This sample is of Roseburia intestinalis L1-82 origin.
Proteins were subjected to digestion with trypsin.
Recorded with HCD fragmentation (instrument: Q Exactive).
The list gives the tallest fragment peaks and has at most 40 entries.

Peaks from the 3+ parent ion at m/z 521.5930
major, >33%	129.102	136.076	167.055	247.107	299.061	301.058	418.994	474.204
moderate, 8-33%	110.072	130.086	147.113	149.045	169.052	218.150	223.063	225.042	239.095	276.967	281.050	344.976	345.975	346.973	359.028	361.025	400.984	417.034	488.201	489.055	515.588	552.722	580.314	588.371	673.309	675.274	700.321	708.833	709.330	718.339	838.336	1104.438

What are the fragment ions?
147.113 y1, 218.150 y2, 588.371 y5, 580.314 y9^2, 675.274 b5, 838.336 b6, 488.201 b7^2, 1104.438 b8, 552.722 b8^2, 673.309 b10^2, 708.833 b11^2, 129.102 y1-H2O, 130.086 y1-NH3, 700.321 b11-NH3^2, 247.107 a2, 515.588 precursor-H2O^3, 110.072 H immonium, 136.076 Y immonium, 709.330 b11^2 isotope

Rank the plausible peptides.
[-17.0265]-QYEDRYHELKAK (prob. 0.99)